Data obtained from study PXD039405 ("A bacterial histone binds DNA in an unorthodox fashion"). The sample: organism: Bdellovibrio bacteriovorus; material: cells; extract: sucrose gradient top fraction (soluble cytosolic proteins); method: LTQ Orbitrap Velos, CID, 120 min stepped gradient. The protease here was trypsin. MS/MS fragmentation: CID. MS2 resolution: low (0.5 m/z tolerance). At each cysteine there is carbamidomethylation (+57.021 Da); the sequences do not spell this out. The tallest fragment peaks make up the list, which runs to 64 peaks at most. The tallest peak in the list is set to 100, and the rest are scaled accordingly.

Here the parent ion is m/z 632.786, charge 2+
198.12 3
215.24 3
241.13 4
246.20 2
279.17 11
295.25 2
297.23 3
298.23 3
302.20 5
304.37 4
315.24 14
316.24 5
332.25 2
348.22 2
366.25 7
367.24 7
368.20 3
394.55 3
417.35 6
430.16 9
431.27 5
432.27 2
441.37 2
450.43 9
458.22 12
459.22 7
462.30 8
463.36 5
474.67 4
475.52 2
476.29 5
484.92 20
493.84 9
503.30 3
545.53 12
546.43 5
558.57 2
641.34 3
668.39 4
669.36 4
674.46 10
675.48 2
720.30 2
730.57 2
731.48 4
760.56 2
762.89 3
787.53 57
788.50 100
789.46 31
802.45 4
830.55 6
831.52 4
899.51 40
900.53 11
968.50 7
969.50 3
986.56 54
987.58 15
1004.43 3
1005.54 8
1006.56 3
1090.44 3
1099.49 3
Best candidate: M[Oxidation]MSPQEQLER, fair; MM[Oxidation]SPQEQLER, speculative
Source protein: Tyrosine--tRNA ligase (tyrS, Q6MNQ2); Location: 1-10; Organism: Bdellovibrio bacteriovorus
What each peak is under the best match: 279.17: b2 | 304.37: y2 | 348.22: b3-H2O | 366.25: b3 | 417.35: y3 | 450.43: y7^2 | 484.92: y8-H2O^2 | 493.84: y8^2 | 545.53: y4 | 546.43: y4 M+1 | 674.46: y5 | 675.48: y5 M+1 | 720.30: b6 | 802.45: y6 | 899.51: y7 | 900.53: y7 M+1 | 968.50: y8-H2O | 986.56: y8 | 987.58: y8 M+1